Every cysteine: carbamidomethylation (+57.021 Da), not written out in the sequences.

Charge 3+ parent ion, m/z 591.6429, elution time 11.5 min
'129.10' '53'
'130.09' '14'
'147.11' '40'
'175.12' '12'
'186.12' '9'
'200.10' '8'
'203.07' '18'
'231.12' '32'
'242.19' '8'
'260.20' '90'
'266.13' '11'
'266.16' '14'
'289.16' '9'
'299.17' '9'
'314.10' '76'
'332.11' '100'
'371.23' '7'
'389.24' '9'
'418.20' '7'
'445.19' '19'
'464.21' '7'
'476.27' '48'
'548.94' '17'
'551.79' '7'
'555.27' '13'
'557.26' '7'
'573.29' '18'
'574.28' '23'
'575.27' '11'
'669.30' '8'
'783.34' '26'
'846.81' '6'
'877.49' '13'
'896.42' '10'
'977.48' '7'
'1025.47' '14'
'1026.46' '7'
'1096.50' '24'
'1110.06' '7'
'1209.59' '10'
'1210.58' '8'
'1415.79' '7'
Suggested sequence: KHQAVLAEINNHENR
Confidence in the match: 99%
Monoisotopic mass: 1771.9078 Da
Error: -0.5 ppm
Bond coverage: 12 of 14
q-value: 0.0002
Precursor neutral mass: 1771.907 Da
Order taken from the database: Q3-V5
Peak assignments: y1 = 175.12; b2 = 266.16; y2 = 289.16; y3 = 418.20; y14^3 = 548.94; y4 = 555.27; y5 = 669.30; y6 = 783.34; b8 = 877.49; y7 = 896.42; y8 = 1025.47; y9 = 1096.50; y10 = 1209.59

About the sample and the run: Cleavage enzyme: trypsin. The mass spectrometer was Q Exactive HF.